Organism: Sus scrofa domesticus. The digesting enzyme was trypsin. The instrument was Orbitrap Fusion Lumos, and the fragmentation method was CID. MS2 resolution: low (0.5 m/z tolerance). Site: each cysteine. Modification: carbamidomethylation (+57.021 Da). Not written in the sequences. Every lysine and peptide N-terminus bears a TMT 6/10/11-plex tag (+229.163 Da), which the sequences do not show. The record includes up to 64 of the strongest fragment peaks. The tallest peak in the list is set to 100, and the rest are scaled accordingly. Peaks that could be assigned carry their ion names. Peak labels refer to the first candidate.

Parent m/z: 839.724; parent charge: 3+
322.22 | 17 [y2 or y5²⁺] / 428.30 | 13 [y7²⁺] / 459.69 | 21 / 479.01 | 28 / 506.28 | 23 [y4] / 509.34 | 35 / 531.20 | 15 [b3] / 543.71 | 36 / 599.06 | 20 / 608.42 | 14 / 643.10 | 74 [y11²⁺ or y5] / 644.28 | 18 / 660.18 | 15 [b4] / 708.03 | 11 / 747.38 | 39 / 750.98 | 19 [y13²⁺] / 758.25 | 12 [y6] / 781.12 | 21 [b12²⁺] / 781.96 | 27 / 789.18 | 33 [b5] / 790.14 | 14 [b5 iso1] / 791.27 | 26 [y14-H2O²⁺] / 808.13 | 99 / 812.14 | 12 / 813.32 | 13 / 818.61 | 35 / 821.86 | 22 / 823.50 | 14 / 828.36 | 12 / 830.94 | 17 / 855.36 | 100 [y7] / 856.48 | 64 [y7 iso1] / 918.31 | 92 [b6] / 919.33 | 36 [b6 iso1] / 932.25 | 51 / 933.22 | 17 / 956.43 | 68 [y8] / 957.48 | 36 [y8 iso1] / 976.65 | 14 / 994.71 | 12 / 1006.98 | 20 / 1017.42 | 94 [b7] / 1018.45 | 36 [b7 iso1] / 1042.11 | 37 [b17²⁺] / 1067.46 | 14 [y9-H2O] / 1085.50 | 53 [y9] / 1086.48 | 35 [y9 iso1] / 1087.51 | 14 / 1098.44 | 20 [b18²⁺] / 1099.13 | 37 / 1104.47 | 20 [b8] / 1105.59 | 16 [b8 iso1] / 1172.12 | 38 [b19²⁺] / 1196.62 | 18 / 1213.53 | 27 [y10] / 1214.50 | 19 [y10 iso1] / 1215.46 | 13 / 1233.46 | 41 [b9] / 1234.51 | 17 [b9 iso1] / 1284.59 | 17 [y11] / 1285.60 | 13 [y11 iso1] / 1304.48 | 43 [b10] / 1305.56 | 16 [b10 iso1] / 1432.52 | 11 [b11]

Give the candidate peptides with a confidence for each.
#1 GEDEEEVSEAQETPDHAIFR (confident, 99%)

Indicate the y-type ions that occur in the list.
y4, y6, y7, y8, y9, y10, y11 and y13.